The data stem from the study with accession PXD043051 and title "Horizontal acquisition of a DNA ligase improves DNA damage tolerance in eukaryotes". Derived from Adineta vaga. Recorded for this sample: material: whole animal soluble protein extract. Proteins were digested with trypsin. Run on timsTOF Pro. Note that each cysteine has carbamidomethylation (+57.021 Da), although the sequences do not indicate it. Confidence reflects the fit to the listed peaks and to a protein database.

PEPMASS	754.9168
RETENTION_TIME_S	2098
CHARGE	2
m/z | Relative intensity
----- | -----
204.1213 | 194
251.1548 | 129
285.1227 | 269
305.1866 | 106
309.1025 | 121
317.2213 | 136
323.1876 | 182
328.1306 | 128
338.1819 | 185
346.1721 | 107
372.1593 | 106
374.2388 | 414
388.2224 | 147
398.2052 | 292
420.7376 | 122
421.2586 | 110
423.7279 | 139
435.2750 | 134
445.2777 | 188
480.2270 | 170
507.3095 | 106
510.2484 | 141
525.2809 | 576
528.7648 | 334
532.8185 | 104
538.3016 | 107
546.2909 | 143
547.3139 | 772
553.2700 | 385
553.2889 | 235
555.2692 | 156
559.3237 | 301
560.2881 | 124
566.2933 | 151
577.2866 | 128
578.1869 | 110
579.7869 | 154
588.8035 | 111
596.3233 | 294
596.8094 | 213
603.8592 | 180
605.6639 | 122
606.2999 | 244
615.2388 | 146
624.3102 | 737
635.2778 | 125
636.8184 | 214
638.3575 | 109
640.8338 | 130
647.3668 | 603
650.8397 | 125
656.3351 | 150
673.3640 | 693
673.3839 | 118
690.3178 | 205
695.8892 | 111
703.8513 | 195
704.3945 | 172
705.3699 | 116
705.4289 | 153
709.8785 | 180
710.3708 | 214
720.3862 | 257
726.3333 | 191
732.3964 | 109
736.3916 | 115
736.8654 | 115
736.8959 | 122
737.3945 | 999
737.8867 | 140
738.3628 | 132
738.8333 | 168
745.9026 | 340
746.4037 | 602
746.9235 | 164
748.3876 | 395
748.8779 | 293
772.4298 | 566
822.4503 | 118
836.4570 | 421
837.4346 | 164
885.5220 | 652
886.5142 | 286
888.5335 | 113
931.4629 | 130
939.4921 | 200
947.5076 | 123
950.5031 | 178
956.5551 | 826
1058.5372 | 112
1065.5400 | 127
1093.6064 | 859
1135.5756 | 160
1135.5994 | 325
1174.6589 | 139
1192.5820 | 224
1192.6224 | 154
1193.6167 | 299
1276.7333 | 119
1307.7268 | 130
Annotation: y(3) = 317.2213; y(4) = 374.2388; y(5) = 445.2777; y(6) = 559.3237; y(7) = 673.3640; y(8) = 772.4298; y(9) = 885.5220; y(10) = 956.5551; y(11) = 1093.6064; y(11)++ = 547.3139; y(12)++ = 603.8592; y(13)++ = 647.3668; y(14)++ = 704.3945; b(5) = 553.2700; b(6) = 624.3102; b(7) = 737.3945; b(8) = 836.4570; b(9) = 950.5031; b(11) = 1135.5756; b(12) = 1192.6224; b(12)++ = 596.8094; y(7)-NH3 = 656.3351; y(13)-H2O++ = 638.3575; y(14)-NH3++ = 695.8892; b(3)-H2O = 285.1227; b(4)-H2O = 398.2052; b(6)-H2O = 606.2999; a(5) = 525.2809; p-H2O++ = 745.9026; p-NH3++ = 746.4037; internal-SLH = 338.1819; internal-HALV = 421.2586; internal-LHAL = 435.2750
Leading candidate: TNSLHALVNNAGIGK
Posterior probability: 99%
Molecular formula: C64H109N21O21 | Calculated monoisotopic mass: 1507.8107 Da | Matched intensity: 54% | Backbone bonds with an ion: 12 of 14 | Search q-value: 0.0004 | Neutral mass: 1507.819 Da